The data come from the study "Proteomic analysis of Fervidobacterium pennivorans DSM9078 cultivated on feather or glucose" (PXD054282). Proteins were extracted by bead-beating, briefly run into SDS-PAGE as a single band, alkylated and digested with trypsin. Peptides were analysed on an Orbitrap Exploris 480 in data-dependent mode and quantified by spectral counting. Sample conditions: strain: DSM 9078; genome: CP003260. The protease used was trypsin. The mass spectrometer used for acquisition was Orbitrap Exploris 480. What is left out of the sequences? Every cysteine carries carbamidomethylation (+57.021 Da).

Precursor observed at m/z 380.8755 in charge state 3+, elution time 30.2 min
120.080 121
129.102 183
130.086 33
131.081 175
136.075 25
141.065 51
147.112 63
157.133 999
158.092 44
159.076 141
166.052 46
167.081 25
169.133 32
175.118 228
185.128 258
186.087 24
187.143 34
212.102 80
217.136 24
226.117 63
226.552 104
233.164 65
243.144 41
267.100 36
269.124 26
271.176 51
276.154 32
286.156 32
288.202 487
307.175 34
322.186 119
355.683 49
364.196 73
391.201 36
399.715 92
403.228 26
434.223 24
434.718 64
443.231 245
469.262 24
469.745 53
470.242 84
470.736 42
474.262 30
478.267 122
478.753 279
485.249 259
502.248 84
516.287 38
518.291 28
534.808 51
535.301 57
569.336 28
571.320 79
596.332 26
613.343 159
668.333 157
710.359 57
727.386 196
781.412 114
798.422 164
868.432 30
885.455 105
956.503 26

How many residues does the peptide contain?
Residues: 10.

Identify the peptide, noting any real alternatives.
ALASANKYFR
Assignment confidence: firm
Other possibilities: none

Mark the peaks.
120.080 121 imm. F
129.102 183 ?
130.086 33 ?
131.081 175 int. AS-CO
136.075 25 imm. Y
141.065 51 int. AS-H2O
147.112 63 ?
157.133 999 a2
158.092 44 y1-NH3
159.076 141 int. AS
166.052 46 ?
167.081 25 ?
169.133 32 ?
175.118 228 y1
185.128 258 b2
186.087 24 int. AN
187.143 34 ?
212.102 80 ?
217.136 24 ?
226.117 63 ?
226.552 104 ?
233.164 65 ?
243.144 41 int. NK
267.100 36 ?
269.124 26 ?
271.176 51 ?
276.154 32 ?
286.156 32 ?
288.202 487 ?
307.175 34 y4 2+
322.186 119 y2
355.683 49 y5-NH3 2+
364.196 73 y5 2+
391.201 36 y6-NH3 2+
399.715 92 y6 2+
403.228 26 ?
434.223 24 y7-H2O 2+
434.718 64 y7-NH3 2+
443.231 245 y7 2+
469.262 24 ?
469.745 53 y8-H2O 2+
470.242 84 ?
470.736 42 ?
474.262 30 ?
478.267 122 ?
478.753 279 y8 2+
485.249 259 y3
502.248 84 ?
516.287 38 ?
518.291 28 ?
534.808 51 ?
535.301 57 ?
569.336 28 ?
571.320 79 ?
596.332 26 ?
613.343 159 y4
668.333 157 ?
710.359 57 y5-NH3
727.386 196 y5
781.412 114 ?
798.422 164 y6
868.432 30 y7-NH3
885.455 105 y7
956.503 26 ?

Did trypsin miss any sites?
n = 1; after K7.

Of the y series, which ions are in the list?
y1, y2, y3, y4, y5, y6, y7 and y8.

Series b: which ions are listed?
b2.